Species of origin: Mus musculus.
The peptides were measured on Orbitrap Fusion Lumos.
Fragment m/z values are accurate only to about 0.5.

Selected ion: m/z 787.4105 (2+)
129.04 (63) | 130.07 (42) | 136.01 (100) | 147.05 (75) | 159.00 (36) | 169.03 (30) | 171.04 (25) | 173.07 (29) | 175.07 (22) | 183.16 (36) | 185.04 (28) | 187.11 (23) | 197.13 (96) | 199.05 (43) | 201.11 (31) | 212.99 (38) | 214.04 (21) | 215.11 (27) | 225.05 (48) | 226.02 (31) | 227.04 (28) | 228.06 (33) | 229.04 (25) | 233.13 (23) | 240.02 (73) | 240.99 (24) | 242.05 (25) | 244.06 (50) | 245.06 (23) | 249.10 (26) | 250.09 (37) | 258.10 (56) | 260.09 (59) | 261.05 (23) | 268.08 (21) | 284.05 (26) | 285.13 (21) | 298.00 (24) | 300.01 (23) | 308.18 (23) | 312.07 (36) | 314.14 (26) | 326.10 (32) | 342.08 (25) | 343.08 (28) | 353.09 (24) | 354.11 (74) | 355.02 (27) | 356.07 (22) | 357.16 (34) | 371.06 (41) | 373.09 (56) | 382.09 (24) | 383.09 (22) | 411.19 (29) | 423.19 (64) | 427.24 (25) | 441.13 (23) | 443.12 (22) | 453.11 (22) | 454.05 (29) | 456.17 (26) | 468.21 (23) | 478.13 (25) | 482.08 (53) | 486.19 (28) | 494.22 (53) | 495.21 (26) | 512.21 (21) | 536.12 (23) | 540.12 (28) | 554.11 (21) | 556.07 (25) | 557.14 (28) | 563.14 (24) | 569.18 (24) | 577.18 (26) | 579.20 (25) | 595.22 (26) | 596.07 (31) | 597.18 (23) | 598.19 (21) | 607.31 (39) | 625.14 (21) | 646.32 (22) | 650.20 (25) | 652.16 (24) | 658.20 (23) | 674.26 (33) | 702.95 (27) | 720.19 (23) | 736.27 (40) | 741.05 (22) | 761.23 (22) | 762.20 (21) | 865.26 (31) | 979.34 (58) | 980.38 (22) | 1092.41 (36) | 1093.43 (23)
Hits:
- (-17.03)-QIEQLNEELAYLK	confident
Modified residues: cyclisation to pyroglutamate on the N-terminus
Calculated monoisotopic mass: 1572.8035 Da
Cleavages seen: 11 of 12
Protein: Keratin, type I cytoskeletal 15 (Krt15, Q61414)
Protein positions: 222-234
Order not fixed by the main ion series: Q1-I2
Peaks accounted for: 136.01 imm Y | 197.13 a2 | 147.05 y1 | 354.11 b3 | 423.19 y3 | 129.04 y1-H2O | 260.09 y2 | 979.34 y8 | 482.08 b4 | 494.22 y4 | 225.05 b2 | 736.27 y6 | 607.31 y5 | 1092.41 y9 | 326.10 a3 | 865.26 y7 | 577.18 b5-H2O | 595.22 b5 | 1093.43 y9 13C | 980.38 y8 13C